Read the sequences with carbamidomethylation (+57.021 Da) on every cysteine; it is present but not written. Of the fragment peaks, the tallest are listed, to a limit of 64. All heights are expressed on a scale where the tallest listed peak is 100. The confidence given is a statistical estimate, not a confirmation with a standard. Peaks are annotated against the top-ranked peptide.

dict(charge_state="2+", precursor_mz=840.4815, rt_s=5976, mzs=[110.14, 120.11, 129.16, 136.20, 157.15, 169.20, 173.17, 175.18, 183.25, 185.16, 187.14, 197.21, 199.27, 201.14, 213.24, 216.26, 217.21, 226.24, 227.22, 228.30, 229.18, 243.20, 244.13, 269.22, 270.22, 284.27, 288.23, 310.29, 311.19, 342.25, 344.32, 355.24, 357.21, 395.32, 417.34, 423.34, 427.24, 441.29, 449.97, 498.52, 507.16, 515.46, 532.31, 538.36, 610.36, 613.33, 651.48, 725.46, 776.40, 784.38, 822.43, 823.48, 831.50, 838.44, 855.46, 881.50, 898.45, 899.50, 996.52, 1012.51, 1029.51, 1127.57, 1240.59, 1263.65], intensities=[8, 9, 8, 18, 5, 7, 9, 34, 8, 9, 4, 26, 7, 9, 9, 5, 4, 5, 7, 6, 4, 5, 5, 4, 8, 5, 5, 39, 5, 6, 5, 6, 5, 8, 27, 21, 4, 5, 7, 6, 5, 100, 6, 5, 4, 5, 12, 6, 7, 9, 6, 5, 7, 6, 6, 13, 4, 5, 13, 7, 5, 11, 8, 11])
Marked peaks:
175.18,y1
417.34,y3
532.31,y4
449.97,y7 2+
515.46,y8 2+
197.21,b2
310.29,b3
423.34,b4
651.48,b6
1263.65,b11
157.15,y1-H2O
881.50,y7-NH3
1012.51,y8-NH3
1127.57,y9-NH3
169.20,a2
395.32,a4
831.50,precursor-H2O 2+
Peptide matches: {"[Delta:H(2)C(2)]-IGLLLDMPLRDIER": "90%"}
Mods: an acetaldehyde adduct on the N-terminus
Error: +2.6 ppm
Cleavages seen: 8 of 13
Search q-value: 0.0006
Stretches of unproven order: I1-G2, L5-D6, P8-R10, I12-E13

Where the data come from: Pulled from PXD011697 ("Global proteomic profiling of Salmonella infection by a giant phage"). The sample originates from Salmonella phage SPN3US. Peptides were produced with trypsin as the protease. For these measurements the instrument was Orbitrap Fusion Lumos. Low-resolution MS/MS; allow 0.5 m/z on fragment masses.